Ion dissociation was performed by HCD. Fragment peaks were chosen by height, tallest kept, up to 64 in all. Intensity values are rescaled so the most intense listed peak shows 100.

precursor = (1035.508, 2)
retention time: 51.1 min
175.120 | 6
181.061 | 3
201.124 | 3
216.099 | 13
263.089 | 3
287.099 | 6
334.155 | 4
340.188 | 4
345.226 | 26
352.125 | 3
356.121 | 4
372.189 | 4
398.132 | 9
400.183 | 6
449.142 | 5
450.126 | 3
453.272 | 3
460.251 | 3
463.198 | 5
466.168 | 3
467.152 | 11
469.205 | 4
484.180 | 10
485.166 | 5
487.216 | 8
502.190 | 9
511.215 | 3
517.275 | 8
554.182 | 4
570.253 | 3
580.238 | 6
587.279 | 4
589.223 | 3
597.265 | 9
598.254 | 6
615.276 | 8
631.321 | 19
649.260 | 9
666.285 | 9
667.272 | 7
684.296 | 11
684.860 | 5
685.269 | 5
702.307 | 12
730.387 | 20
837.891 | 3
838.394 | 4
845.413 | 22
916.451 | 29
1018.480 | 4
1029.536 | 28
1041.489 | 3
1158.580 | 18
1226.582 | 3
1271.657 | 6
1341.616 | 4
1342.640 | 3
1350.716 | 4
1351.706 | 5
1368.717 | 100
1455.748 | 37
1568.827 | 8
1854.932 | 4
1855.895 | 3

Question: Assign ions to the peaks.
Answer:
175.120 y(1) +R
345.226 y(3) +GL
460.251 y(4) +D
517.275 y(5) +G
631.321 y(6) +N
730.387 y(7) +V
845.413 y(8) +D
916.451 y(9) +A
1029.536 y(10) +L
1158.580 y(11) +E
1271.657 y(12) +L
1368.717 y(13) +P
684.860 y(13)²⁺
1455.748 y(14) +S
1568.827 y(15) +L
1854.932 y(19)
216.099 b(2) +SQ
502.190 b(6)
615.276 b(7) +L
702.307 b(8) +S
1041.489 b(11) +PLE
1350.716 y(13)-H2O
484.180 b(6)-H2O
485.166 b(6)-NH3
597.265 b(7)-H2O
598.254 b(7)-NH3
684.296 b(8)-H2O
587.279 a(7)
201.124 LS internal
287.099 NGD internal
340.188 PLE internal
400.183 ADVN internal
453.272 PLEL internal

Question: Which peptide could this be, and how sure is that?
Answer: SQGGGDLSPLELADVNGDGLR
Reliability: 99%

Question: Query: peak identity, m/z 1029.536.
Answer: Ion: y(10). m/z: 1029.536. Corresponds to the last 10 residues (LADVNGDGLR), charge 1+.

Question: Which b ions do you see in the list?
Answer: b2, b6, b7, b8 and b11.

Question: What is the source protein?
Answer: Protein FAM234B (FAM234B, A2RU67), residues 142 to 162.